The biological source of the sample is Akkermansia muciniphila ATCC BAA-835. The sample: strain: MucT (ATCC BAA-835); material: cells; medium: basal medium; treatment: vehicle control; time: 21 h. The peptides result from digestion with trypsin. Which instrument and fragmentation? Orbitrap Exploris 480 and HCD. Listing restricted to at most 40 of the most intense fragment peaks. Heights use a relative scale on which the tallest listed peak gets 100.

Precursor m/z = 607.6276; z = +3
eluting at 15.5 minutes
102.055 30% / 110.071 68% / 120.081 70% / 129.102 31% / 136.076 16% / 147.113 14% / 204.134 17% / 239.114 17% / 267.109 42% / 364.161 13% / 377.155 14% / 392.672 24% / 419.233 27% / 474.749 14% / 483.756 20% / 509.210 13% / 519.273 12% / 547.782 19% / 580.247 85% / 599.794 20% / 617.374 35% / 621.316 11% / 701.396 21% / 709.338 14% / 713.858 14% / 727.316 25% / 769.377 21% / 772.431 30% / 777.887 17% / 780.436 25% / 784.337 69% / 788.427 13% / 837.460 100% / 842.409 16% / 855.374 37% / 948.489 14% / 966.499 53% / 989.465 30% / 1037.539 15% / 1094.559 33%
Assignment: HEQGGAFGAEGYGRVTGK 99%
Modifications: none
Calculated mass: 1819.8602 Da
Precursor mass error: +0.4 ppm
Share of listed intensity explained: 89%
Species: Akkermansia muciniphila
Neutral mass: 1819.861 Da
Residues the ladder does not order: G13-T16
Interpreted peaks:
- immonium E, 102.055
- immonium H, 110.071
- immonium F, 120.081
- y1-H2O, 129.102
- immonium Y, 136.076
- y1, 147.113
- y2, 204.134
- a2, 239.114
- b2, 267.109
- b7²⁺, 364.161
- b3-H2O, 377.155
- b8²⁺, 392.672
- y8²⁺, 419.233
- y9-H2O²⁺, 474.749
- y9²⁺, 483.756
- b5, 509.210
- y10²⁺, 519.273
- y11²⁺, 547.782
- b6, 580.247
- y6, 617.374
- y12²⁺, 621.316
- y15²⁺, 713.858
- b7, 727.316
- y16-NH3²⁺, 769.377
- y16²⁺, 777.887
- y7, 780.436
- b8, 784.337
- y8, 837.460
- y17²⁺, 842.409
- b9, 855.374
- y9-H2O, 948.489
- y9, 966.499
- y10, 1037.539
- y11, 1094.559